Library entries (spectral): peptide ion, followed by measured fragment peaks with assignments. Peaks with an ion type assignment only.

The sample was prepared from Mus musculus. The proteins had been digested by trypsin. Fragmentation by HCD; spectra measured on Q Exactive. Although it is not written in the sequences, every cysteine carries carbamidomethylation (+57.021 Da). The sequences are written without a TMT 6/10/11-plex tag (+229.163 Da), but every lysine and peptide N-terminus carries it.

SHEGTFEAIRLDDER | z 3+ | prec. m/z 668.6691
102.056	45	immonium E
110.072	187	immonium H
112.087	124	immonium R-17
120.081	94	immonium F
158.093	71	y1-17
175.119	623	y1
230.170	476	cleaved tag
267.109	31	internal HE
277.118	31	internal FE
286.151	90	y2-18
287.136	83	y2-17
289.208	38	a1
292.155	42	b3^2
304.162	999	y2
317.202	98	b1
320.667	55	b4^2
362.185	125	b5-18^2
419.189	84	y3
426.267	38	a2
454.262	123	b2
509.246	71	b7^2
544.766	74	b8^2
583.306	64	b3
647.299	31	y5
679.358	30	b10^2
741.373	30	b5
793.413	72	b12^2
850.926	132	b13^2
851.427	177	b13^2 iso1
1017.489	36	b7
Probability: 99%